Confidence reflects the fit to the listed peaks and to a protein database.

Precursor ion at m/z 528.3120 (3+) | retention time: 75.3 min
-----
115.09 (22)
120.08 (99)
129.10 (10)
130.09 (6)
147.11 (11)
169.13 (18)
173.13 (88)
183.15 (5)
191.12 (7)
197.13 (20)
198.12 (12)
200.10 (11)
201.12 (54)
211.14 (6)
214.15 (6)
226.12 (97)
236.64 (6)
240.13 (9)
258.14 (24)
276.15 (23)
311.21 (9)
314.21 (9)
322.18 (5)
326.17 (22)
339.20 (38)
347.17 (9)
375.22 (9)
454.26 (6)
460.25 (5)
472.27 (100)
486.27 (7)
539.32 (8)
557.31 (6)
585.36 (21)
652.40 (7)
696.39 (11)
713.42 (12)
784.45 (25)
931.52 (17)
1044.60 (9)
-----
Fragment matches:
147.11: y1 +K
276.15: y2 +E
375.22: y3 +V
472.27: y4 +P
236.64: y4^2
585.36: y5 +L
713.42: y6 +Q
784.45: y7 +A
931.52: y8 +F
1044.60: y9 +I
201.12: b2 +SL
314.21: b3 +L
539.32: b5 +PQ
652.40: b6 +I
129.10: y1-H2O
130.09: y1-NH3
258.14: y2-H2O
454.26: y4-H2O
696.39: y6-NH3
173.13: a2
169.13: internal PV-CO
183.15: internal LP-CO
197.13: internal PV
198.12: internal PQ-CO
200.10: internal AQ
211.14: internal LP
226.12: internal PQ
326.17: internal PVE
339.20: internal LPQ
347.17: internal FAQ
460.25: internal QIFA
486.27: internal PQIF
557.31: internal PQIFA
120.08: imm. F
Possible peptides:
1. SLLPQIFAQLPVEK: 0.99
Modifications: none; Precursor mass error: +0.7 ppm; Share of listed intensity explained: 93%; Bond coverage: 11 of 13; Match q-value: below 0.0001; Protein: ABC transporter domain-containing protein (PHATRDRAFT_27838, B7G0T6); Residues: 112-125; Taxon: Phaeodactylum tricornutum; Measured neutral mass: 1581.914 Da; Order taken from the database: S1-L2, P4-Q5

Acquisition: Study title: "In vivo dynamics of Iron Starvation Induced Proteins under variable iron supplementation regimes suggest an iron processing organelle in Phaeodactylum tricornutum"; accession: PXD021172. Source species: Phaeodactylum tricornutum. Proteolysis was carried out with trypsin. Acquisition was done on Q Exactive Plus.